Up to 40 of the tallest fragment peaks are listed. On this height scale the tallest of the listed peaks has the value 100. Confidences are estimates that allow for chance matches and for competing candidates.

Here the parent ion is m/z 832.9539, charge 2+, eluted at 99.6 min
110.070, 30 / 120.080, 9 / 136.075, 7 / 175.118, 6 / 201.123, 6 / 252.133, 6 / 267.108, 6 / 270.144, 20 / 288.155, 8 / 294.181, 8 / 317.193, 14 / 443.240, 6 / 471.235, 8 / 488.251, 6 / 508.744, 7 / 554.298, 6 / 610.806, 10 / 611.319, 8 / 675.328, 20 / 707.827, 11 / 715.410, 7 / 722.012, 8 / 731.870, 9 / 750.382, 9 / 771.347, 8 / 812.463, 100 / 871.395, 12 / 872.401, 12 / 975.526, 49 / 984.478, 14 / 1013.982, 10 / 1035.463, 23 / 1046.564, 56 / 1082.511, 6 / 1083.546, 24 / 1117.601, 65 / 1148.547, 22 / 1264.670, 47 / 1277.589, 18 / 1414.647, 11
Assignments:
ion	m/z
y1	175.12
y3	317.19
y7	715.41
y8	812.46
y9	975.53
y10	1046.56
y11	1117.60
y12	1264.67
b2	201.12
b3	288.16
b3-H2O	270.14
imm. F	120.08
imm. Y	136.08
Assignment: LSSLFAAYPGILDAAR (99%)
PTMs: none
Chemical formula: C77H121N19O22
Precursor mass error: -0.1 ppm
Explained intensity: 55%
Bond coverage: 10 of 15
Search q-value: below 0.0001
Source protein: Uncharacterized protein (TGME49_269290, S8GIN8)
Residues: 2202-2217
Observed mass: 1663.893 Da
Order taken from the database: L1-S2, G10-D13
Likely co-fragmented peptide: YGIHGVEDLVHEIYTC[Carbamidomethyl]GPYFK [z=3] - y2 294.18, b4 471.24, y4 554.30, y5 611.32, y6 771.35, b8 871.40, y7 872.40, b9 984.48, y8 1035.46, b10 1083.55, y9 1148.55, y10 1277.59, y11 1414.65

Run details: Biological source: Toxoplasma gondii ME49. Sample details: strain: ME49; extract: in-gel tryptic digest. Proteolysis: trypsin. The mass spectrometer used for acquisition was Orbitrap Eclipse.